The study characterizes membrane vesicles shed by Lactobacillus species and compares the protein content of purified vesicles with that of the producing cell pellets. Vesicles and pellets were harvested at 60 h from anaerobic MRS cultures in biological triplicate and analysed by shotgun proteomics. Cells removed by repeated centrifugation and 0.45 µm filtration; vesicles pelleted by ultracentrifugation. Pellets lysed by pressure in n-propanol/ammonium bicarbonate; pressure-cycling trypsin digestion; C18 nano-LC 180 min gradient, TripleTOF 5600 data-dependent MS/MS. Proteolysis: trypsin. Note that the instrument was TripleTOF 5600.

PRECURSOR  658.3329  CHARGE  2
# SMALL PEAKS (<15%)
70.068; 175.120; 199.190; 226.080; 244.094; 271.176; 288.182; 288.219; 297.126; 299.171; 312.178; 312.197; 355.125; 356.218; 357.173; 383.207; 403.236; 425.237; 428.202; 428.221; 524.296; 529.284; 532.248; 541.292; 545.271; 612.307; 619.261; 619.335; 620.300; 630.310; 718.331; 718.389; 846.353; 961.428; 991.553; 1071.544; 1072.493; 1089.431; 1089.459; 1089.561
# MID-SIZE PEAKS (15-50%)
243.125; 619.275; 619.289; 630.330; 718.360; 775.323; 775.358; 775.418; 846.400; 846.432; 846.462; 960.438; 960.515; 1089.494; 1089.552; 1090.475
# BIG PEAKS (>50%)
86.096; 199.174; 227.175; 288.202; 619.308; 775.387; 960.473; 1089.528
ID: ILENAGVSEDIR
ID confidence: high
Formula: C55H94N16O21 | Error: -20.3 ppm | Matched intensity: 55% | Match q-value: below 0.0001 | From protein: Small ribosomal subunit protein uS13 (rpsM, A5VLI1) | Position in protein: 33-44 | Measured neutral mass: 1314.651 Da
Annotation: y1 175.120, y2 288.202, y3 403.236, y5 619.308, y6 718.360, y7 775.387, y8 846.432, y9 960.473, y10 1089.528, y10^2 545.271, b2 227.175, b3 356.218, b5 541.292, y2-NH3 271.176, y10-H2O 1071.544, y10-NH3 1072.493, a2 199.174, internal EN-H2O 226.080, internal EN 244.094, internal LEN 357.173, imm L/I 86.096